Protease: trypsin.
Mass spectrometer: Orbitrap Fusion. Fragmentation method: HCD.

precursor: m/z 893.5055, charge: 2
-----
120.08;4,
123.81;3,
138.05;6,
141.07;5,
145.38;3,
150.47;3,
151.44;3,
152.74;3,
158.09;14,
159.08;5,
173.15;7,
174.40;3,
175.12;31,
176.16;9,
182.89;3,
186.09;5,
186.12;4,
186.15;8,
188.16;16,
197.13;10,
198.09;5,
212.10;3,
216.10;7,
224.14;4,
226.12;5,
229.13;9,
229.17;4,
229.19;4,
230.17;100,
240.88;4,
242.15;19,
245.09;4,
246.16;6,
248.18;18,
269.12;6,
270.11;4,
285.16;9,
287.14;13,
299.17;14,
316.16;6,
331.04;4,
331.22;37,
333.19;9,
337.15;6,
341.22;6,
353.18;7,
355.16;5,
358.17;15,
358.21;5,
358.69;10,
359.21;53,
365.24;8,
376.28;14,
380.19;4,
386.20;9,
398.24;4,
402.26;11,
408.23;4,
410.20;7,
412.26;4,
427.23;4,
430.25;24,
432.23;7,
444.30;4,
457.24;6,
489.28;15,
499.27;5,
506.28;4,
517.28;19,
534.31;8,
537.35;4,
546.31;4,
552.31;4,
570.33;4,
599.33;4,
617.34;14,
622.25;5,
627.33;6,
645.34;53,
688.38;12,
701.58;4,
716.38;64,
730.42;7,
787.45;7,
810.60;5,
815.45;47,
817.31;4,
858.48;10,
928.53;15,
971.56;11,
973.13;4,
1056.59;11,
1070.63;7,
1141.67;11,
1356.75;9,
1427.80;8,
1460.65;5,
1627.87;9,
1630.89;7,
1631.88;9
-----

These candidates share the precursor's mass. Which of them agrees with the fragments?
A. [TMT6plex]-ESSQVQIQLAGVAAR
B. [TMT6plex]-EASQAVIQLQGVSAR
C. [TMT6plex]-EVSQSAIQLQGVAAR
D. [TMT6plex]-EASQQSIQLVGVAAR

The answer is B. How many b and y ions does each candidate match? 4 for A, 19 for B, 4 for C and 9 for D.

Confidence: 99%
Labelled peaks: 175.12 (y1), 246.16 (y2), 333.19 (y3), 489.28 (y5), 730.42 (y7), 858.48 (y8), 971.56 (y9), 1070.63 (y10), 1141.67 (y11), 1356.75 (y13), 1427.80 (y14), 359.21 (b1), 430.25 (b2), 517.28 (b3), 645.34 (b4), 716.38 (b5), 815.45 (b6), 928.53 (b7), 1056.59 (b8), 158.09 (y1-NH3), 229.13 (y2-NH3), 316.16 (y3-NH3), 599.33 (y6-H2O), 499.27 (b3-H2O), 627.33 (b4-H2O), 331.22 (a1), 402.26 (a2), 617.34 (a4), 688.38 (a5), 787.45 (a6), 141.07 (AS-H2O internal), 159.08 (AS internal), 186.09 (QG internal), 198.09 (SQ-H2O internal), 216.10 (SQ internal), 242.15 (IQ internal), 269.12 (ASQ-H2O internal), 285.16 (QGV internal), 287.14 (ASQ internal), 299.17 (QAV internal), 341.22 (VIQ internal), 358.17 (ASQA internal), 386.20 (SQAV internal), 398.24 (LQGV internal), 412.26 (QAVI internal), 427.23 (QLQG internal), 230.17 (tag ion)